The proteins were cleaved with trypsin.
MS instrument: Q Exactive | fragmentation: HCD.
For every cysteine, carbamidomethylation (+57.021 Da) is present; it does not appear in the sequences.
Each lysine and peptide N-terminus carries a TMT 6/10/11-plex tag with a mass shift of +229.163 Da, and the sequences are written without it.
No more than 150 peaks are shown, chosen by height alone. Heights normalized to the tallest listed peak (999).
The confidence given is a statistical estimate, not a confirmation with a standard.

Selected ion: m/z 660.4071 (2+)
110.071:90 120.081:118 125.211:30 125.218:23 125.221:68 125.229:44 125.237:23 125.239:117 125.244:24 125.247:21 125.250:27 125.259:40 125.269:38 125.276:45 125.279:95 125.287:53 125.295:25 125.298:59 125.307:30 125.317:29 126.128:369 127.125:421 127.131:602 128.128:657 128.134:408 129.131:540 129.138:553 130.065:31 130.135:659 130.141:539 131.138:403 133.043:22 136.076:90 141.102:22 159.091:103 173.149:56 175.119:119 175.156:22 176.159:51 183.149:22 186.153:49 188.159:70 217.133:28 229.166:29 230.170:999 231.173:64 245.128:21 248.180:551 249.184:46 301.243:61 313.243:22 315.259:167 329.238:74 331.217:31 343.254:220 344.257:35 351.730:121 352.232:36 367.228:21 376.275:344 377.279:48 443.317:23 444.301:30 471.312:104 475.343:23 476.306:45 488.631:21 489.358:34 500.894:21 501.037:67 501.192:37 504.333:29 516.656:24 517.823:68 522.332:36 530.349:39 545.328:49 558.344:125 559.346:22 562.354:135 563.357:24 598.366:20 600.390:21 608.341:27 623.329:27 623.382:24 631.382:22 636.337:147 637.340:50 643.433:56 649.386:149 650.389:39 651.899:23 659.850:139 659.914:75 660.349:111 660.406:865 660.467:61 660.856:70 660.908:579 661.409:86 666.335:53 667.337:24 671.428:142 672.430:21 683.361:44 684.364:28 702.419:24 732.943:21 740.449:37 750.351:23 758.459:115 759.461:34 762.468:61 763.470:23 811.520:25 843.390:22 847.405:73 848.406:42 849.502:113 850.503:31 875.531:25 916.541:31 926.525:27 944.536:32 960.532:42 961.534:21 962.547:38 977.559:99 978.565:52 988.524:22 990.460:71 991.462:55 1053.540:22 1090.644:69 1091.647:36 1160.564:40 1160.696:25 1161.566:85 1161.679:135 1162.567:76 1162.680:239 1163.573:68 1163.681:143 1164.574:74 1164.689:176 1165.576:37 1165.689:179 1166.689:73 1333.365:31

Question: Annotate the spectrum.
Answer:
- y1, 376.275
- y2, 562.354
- y3, 649.386
- y4, 762.468
- y5, 849.502
- y6, 977.559
- b1, 343.254
- b2, 471.312
- b3, 558.344
- b4, 671.428
- b5, 758.459
- b6, 944.536
- y2-NH3, 545.328
- y6-NH3, 960.532
- b5-H2O, 740.449
- b6-H2O, 926.525
- a1, 315.259
- a2, 443.317
- a3, 530.349
- a4, 643.433
- a6, 916.541
- precursor-NH3^2, 651.899
- precursor^2, 660.406
- Imm-W, 159.091
- cleaved tag, 230.170
- tag reporter, 126.128
- tag reporter, 127.125
- tag reporter, 127.131
- tag reporter, 128.128
- tag reporter, 128.134
- tag reporter, 129.131
- tag reporter, 129.138
- tag reporter, 130.135
- tag reporter, 130.141
- tag reporter, 131.138
- cleaved tag M+1, 231.173
- b1 M+1, 344.257
- y1 M+1, 377.279
- b3 M+1, 559.346
- y2 M+1, 563.357
- y3 M+1, 650.389
- precursor^2 M+1, 660.908
- precursor^2 M+2, 661.409
- b4 M+1, 672.430
- b5 M+1, 759.461
- y4 M+1, 763.470
- y5 M+1, 850.503
- y6-NH3 M+1, 961.534
- y6 M+1, 978.565

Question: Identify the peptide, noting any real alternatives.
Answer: LQSLSWK, probability 0.99

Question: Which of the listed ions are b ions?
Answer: b1, b2, b3, b4, b5 and b6.

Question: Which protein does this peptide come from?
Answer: Coronin (CORO7, A0A8C5F8H4), residues 174 to 180.